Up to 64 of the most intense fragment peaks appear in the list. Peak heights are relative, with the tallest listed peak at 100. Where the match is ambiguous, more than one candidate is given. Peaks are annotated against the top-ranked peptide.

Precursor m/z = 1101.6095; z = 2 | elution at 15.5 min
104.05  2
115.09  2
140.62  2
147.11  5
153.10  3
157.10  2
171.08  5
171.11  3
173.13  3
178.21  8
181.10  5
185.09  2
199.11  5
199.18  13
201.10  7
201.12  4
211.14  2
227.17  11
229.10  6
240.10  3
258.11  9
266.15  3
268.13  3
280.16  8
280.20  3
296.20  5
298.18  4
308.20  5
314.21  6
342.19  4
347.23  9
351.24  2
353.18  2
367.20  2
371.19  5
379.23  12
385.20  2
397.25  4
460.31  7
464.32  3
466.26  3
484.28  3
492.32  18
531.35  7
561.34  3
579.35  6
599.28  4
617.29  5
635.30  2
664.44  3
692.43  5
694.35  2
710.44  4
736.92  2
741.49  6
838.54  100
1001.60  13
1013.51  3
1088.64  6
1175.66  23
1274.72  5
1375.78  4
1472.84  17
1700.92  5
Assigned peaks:
147.11 y(1)+
347.23 y(3)+
460.31 y(4)+
531.35 y(5)+
741.49 y(7)+
838.54 y(8)+
1001.60 y(9)+
1088.64 y(10)+
1175.66 y(11)+
1274.72 y(12)+
1375.78 y(13)+
1472.84 y(14)+
736.92 y(14)++
1700.92 y(16)+
227.17 b(2)+
314.21 b(3)+
296.20 b(3)-H2O+
397.25 b(4)-H2O+
484.28 b(5)-H2O+
199.18 a(2)+
157.10 internal SP-CO
171.11 internal PT-CO
173.13 internal LS-CO
181.10 internal PT-H2O
185.09 internal SP
199.11 internal PT
201.10 internal PM-CO
201.12 internal LS
211.14 internal PL
229.10 internal PM
280.16 internal PTV-H2O
298.18 internal PTV
308.20 internal PPL
379.23 internal PPLA
492.32 internal PPLAI
579.35 internal PPLAIS
635.30 internal PTVSSY
104.05 imm(M)
Putative peptide: LLSTSPMPTVSSYPPLAISLK (secure)
Modified residues: none; Molecular formula: C101H168N22O30S; Share of listed intensity explained: 79%; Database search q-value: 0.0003; Precursor neutral mass: 2201.204 Da; Residues whose order the peaks leave open: T4-S5, P6-M7, P15-L16, S19-L20

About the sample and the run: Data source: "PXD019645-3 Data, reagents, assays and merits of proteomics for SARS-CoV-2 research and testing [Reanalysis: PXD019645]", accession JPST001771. Sample details: material: cells. Digestion protease: trypsin. Spectrometer: Orbitrap Fusion Lumos.